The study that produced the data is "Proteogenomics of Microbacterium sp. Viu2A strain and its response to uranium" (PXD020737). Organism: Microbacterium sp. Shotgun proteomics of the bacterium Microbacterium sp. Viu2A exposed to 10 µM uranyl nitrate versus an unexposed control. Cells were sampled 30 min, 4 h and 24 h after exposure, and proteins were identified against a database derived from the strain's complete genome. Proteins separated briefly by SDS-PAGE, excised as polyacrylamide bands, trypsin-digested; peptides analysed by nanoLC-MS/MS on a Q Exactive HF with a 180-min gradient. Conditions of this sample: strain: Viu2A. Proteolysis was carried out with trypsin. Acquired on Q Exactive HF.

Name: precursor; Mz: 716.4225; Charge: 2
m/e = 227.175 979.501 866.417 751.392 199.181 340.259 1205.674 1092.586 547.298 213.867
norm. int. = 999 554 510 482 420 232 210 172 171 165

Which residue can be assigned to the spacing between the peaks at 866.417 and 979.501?
With a residue mass of 113.084, leucine or isoleucine (L/I) matches the gap of 113.084.

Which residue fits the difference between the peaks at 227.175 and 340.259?
Observed difference: 113.084. Matching residue: leucine or isoleucine (L/I). Residue mass: 113.084.

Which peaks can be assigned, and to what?
227.175 -> b2, 979.501 -> y8, 866.417 -> y7, 751.392 -> y6, 199.181 -> a2, 340.259 -> b3, 1205.674 -> y10, 1092.586 -> y9, 547.298 -> y4

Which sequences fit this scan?
ILLLIDGFPQFR (very high, 99%)

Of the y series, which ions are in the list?
y4, y6, y7, y8, y9 and y10.